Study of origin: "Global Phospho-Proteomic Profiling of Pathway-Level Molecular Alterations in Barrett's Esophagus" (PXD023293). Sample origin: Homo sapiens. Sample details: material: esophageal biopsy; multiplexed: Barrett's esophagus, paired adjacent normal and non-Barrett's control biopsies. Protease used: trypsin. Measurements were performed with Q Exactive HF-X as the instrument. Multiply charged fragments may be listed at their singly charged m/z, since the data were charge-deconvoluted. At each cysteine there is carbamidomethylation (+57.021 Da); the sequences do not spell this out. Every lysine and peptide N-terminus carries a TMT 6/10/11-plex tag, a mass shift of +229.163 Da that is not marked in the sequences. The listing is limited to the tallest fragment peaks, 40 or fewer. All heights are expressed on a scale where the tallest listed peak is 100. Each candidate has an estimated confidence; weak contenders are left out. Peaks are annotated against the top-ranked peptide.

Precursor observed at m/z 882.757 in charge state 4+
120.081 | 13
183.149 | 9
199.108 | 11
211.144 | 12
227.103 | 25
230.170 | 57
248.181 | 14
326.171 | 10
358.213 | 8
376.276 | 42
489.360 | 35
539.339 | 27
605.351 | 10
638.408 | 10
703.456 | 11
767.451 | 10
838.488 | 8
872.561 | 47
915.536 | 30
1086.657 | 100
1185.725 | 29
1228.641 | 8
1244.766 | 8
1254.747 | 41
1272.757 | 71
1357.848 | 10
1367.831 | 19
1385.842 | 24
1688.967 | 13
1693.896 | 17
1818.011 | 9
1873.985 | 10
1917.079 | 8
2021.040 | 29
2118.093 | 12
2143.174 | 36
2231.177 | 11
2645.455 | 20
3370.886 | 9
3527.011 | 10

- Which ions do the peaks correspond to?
  183.15 [int(LP-CO)] | 199.11 [int(PE-CO)] | 211.14 [int(LP)] | 227.10 [int(PE)] | 230.17 [tag ion] | 326.17 [int(PEV)] | 376.28 [y1] | 489.36 [y2] | 703.46 [y4] | 872.56 [b4] | 915.54 [y6] | 1086.66 [b6] | 1185.73 [b7] | 1244.77 [a8] | 1254.75 [b8-H2O] | 1272.76 [b8] | 1357.85 [a9] | 1367.83 [b9-H2O] | 1385.84 [b9] | 1688.97 [y11] | 1818.01 [y12] | 1917.08 [y13] | 2143.17 [y15]

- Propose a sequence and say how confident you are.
  LKGDVDVSLPEVEGEMKVPDVDIK - 0.99

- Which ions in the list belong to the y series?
  y1, y2, y4, y6, y11, y12, y13 and y15.

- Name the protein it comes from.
  Neuroblast differentiation-associated protein AHNAK (AHNAK, Q09666), residues 1337 to 1360.